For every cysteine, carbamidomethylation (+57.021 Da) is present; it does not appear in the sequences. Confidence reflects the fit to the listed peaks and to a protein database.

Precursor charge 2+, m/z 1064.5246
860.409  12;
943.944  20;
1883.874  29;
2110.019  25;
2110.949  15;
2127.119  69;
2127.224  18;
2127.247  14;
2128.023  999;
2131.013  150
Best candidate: NIRPHIMEWDESQTFPK
Match probability: 60%
Annotated peaks: 2128.02 [prec+] | 1883.87 [y15-NH3+] | 860.41 [b14-H2O++]

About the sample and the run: The sample derives from Chryseobacterium nematophagum. Conditions of this sample: material: culture supernatant (secreted proteins); time: overnight culture; extract: TCA precipitation. For digestion, trypsin was used. The measurements were made on timsTOF HT.